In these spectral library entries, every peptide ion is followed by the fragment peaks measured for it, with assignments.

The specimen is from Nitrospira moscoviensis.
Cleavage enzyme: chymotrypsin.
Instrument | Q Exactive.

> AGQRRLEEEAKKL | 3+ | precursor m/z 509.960
110.072 | 16; 115.087 | 11
120.081 | 3; 129.103 | 100
130.087 | 2; 132.102 | 12 [y_1]
136.076 | 3; 143.082 | 6
147.113 | 4; 155.082 | 2
157.134 | 5; 173.093 | 4
185.129 | 3; 200.140 | 6
201.088 | 3; 201.124 | 2
243.171 | 4 [y_2-NH3]; 253.093 | 2
257.125 | 2 [b_3]; 257.198 | 2
260.197 | 10 [y_2]; 392.231 | 2
406.231 | 3 [b_7²⁺]; 433.582 | 8
454.915 | 2; 456.756 | 4
460.256 | 3; 460.588 | 4
465.273 | 2; 466.262 | 8
470.751 | 3 [b_8²⁺]; 472.264 | 4
472.599 | 4; 492.278 | 2
503.957 | 3 [parent-H2O³⁺]; 504.287 | 4 [parent-NH3³⁺]
513.286 | 5; 521.277 | 6
521.809 | 3; 522.291 | 3
535.274 | 12 [b_9²⁺]; 556.796 | 3
557.297 | 4; 562.303 | 2
570.318 | 6; 570.797 | 7 [b_10²⁺]
578.832 | 8; 579.310 | 9
605.835 | 3; 613.361 | 2
614.350 | 5; 626.327 | 3 [b_11-NH3²⁺]
627.860 | 2 [y_10-NH3²⁺]; 634.841 | 41 [b_11²⁺]
643.354 | 3; 643.848 | 5
692.860 | 2; 693.890 | 4
694.382 | 2; 698.891 | 5 [b_12²⁺]
707.894 | 6; 794.418 | 2
1052.510 | 4 [b_9-NH3]; 1123.552 | 3 [b_10-NH3]
Reliability: 99%

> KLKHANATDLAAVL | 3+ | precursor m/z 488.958
102.056 | 7; 109.066 | 12
110.072 | 43 [immonium H]; 113.060 | 5
115.087 | 18; 120.081 | 35
121.066 | 7; 123.081 | 17
129.055 | 12; 129.103 | 100
130.066 | 10; 132.102 | 82 [y_1]
136.076 | 20; 143.082 | 8
143.118 | 17; 147.066 | 6
156.078 | 5; 157.135 | 7
159.092 | 23; 165.076 | 10
166.087 | 12; 169.086 | 44
171.113 | 10; 183.150 | 6
184.050 | 5; 185.129 | 7
186.088 | 8; 186.123 | 11
188.071 | 46; 197.166 | 5
201.124 | 17; 205.098 | 22
209.041 | 11; 217.083 | 6
217.119 | 5; 227.051 | 17
229.119 | 6; 231.171 | 22 [y_2]
242.187 | 6 [b_2]; 272.654 | 6
285.661 | 23; 288.120 | 6 [internal ATD]
289.087 | 10; 294.667 | 13
300.158 | 6 [internal DLA]; 318.184 | 5
321.181 | 7; 330.185 | 6
401.212 | 6; 516.783 | 7
525.792 | 15; 532.816 | 10
538.298 | 5 [b_10-NH3²⁺]; 546.812 | 29 [b_10²⁺]
559.822 | 7; 561.301 | 5
568.333 | 7; 573.324 | 7 [b_11-H2O²⁺]
573.828 | 10 [b_11-H2O²⁺ M+1]; 578.377 | 5 [b_5]
582.331 | 25 [b_11²⁺]; 617.850 | 13 [b_12²⁺]
763.454 | 6 [b_7]; 979.520 | 8
Reliability: 99%

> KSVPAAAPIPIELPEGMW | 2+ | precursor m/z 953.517
136.076 | 6; 141.102 | 4
159.092 | 11 [immonium W]; 169.098 | 10
183.150 | 29; 188.071 | 33
189.072 | 5; 191.119 | 5
199.108 | 21 [b_2-NH3]; 205.098 | 43 [y_1]
211.145 | 26; 219.113 | 5
226.155 | 4; 227.103 | 46
240.135 | 21 [internal PAA]; 279.183 | 6
282.182 | 4 [internal API]; 283.177 | 4
284.125 | 100 [internal PEG]; 297.192 | 9 [b_3-H2O]
301.152 | 4; 311.172 | 31 [internal PAAA]
315.203 | 9 [b_3]; 336.137 | 12 [y_2]
339.167 | 24; 340.188 | 48 [internal PIE]
387.170 | 29; 393.160 | 4 [y_3]
397.211 | 4 [internal LPEG]; 408.225 | 12 [internal PAAAP]
415.165 | 41 [internal PEGM]; 425.279 | 5
453.272 | 28 [internal IPIE]; 466.784 | 6 [b_10²⁺]
493.316 | 6; 507.333 | 4
521.310 | 17 [internal PAAAPI]; 528.245 | 5
532.187 | 5; 536.323 | 5 [b_6-H2O]
550.326 | 9 [internal PIPIE]; 554.334 | 8 [b_6]
601.244 | 8 [y_5-H2O]; 607.357 | 13 [b_7-H2O]
619.256 | 86 [y_5]; 625.372 | 23 [b_7]
663.410 | 8 [internal PIPIEL]; 693.433 | 9
722.423 | 6 [b_8]; 731.449 | 4
732.337 | 14 [y_6]; 749.459 | 4
807.516 | 9 [a_9]; 817.492 | 7 [b_9-H2O]
835.506 | 54 [b_9]; 860.489 | 5
973.573 | 4; 1045.644 | 9 [b_11]
1071.515 | 6 [y_9]; 1077.629 | 4
1174.690 | 17 [b_12]; 1259.781 | 7 [a_13]
1269.767 | 5 [b_13-H2O]; 1287.769 | 30 [b_13]
Reliability: 99%

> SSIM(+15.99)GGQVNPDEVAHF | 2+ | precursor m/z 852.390
119.050 | 10; 120.081 | 11 [immonium F]
129.103 | 51; 136.076 | 33
147.077 | 12 [a_2]; 155.081 | 11
156.076 | 9; 165.055 | 8
175.072 | 10 [b_2]; 180.102 | 33
186.088 | 11 [internal GQ]; 187.108 | 7
192.077 | 8; 197.129 | 8
201.123 | 11 [internal SI]; 205.065 | 30 [internal M(+15.99)G]
209.104 | 31 [internal AH]; 213.087 | 15 [internal PD]
226.119 | 10; 226.156 | 7
228.134 | 9 [internal QV]; 229.155 | 19
242.150 | 13; 243.109 | 11 [internal GGQ]
261.127 | 15 [internal IM(+15.99)]; 262.084 | 11
270.145 | 81 [b_3-H2O]; 279.112 | 20
285.134 | 10 [y_2-H2O]; 288.156 | 50 [b_3]
297.157 | 12; 303.146 | 100 [y_2]
308.170 | 8; 330.148 | 13
342.132 | 17 [internal PDE]; 342.176 | 8 [internal QVN]
358.143 | 13; 374.184 | 36 [y_3]
390.143 | 29 [internal M(+15.99)GGQ]; 408.191 | 8
413.207 | 8; 417.180 | 11 [b_4-H2O]
435.193 | 22 [b_4]; 441.200 | 13 [internal PDEV]
473.254 | 22 [y_4]; 489.218 | 10
512.236 | 11 [internal PDEVA]; 530.254 | 8
555.243 | 16; 602.299 | 21 [y_5]
627.296 | 17; 649.298 | 19 [internal PDEVAH]
659.292 | 8 [b_7-H2O]; 763.339 | 8
781.355 | 7; 796.369 | 8 [y_7-H2O]
797.354 | 8; 814.369 | 68 [y_7]
911.414 | 9; 928.416 | 44 [y_8]
1027.493 | 23 [y_9]; 1104.528 | 8
1269.604 | 24 [y_12]; 1352.630 | 7 [y_13-CH4SO]
Reliability: 99%

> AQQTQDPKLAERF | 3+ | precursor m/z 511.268
110.072 | 18; 112.087 | 6 [immonium R-NH3]
115.087 | 7; 120.081 | 24 [immonium F]
123.081 | 9; 127.039 | 7
129.066 | 7; 129.103 | 100
132.102 | 6; 136.076 | 17
140.071 | 6; 143.118 | 5
145.050 | 13; 155.082 | 6
165.055 | 7; 166.050 | 14
166.086 | 8 [y_1]; 173.093 | 7
173.129 | 5; 175.120 | 5
182.081 | 12; 183.077 | 24 [b_2-NH3]
183.150 | 4; 185.093 | 7
185.165 | 9; 186.125 | 4
199.181 | 14; 200.103 | 25 [b_2]
201.124 | 4; 212.103 | 10
213.088 | 5; 215.140 | 5
225.110 | 15; 226.155 | 22
227.177 | 5; 229.155 | 7
230.114 | 10; 244.094 | 4
309.134 | 4; 312.168 | 4
321.156 | 12; 322.189 | 5 [y_2]
323.136 | 6; 329.194 | 8
340.162 | 4; 341.148 | 5 [internal QDP]
345.141 | 5 [internal TQD]; 347.204 | 38
357.221 | 6; 382.226 | 6 [y_6²⁺]
430.754 | 32 [y_7²⁺]; 451.235 | 5 [y_3]
455.189 | 10; 522.268 | 25 [y_4]
596.300 | 5; 609.338 | 14
635.353 | 39 [y_5]; 657.843 | 4 [y_11-H2O²⁺]
658.343 | 9 [y_11-NH3²⁺]; 713.426 | 5
763.448 | 10 [y_6]; 860.501 | 35 [y_7]
862.496 | 4; 975.538 | 5
Reliability: 99%